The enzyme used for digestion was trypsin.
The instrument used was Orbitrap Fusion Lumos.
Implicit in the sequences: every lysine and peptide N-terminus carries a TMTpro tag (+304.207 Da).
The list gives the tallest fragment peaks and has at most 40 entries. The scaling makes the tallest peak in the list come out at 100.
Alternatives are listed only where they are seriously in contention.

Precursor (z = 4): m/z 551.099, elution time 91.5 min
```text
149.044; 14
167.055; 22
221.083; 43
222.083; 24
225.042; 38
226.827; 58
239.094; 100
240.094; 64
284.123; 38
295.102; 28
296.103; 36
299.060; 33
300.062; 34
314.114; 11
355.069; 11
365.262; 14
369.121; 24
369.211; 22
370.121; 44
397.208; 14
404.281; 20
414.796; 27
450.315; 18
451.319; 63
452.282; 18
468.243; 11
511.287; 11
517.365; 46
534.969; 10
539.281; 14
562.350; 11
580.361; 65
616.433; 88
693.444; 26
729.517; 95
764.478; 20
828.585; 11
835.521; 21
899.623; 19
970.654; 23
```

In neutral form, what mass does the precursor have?
In daltons, 2200.367, from (m/z − 1.00728) × 4.

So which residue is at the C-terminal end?
K, that is, lysine.

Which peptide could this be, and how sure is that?
VLVLVAAPEGIAALEK
Assignment confidence: 99%

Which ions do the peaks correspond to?
y(1): 451.319
y(2): 580.361
y(3): 693.444
y(4): 764.478
y(5): 835.521
b(1): 404.281
b(2): 517.365
b(3): 616.433
b(4): 729.517
b(5): 828.585
b(6): 899.623
b(7): 970.654
y(2)-H2O: 562.350
internal PEG: 284.123
internal PEGI: 397.208
internal PEGIA: 468.243
internal PEGIAA: 539.281

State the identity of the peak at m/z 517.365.
The peak at m/z 517.365 is assigned to b(2), which represents the first 2 residues (VL), charge 1+.

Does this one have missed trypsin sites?
Count: 0.

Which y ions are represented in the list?
y1, y2, y3, y4 and y5.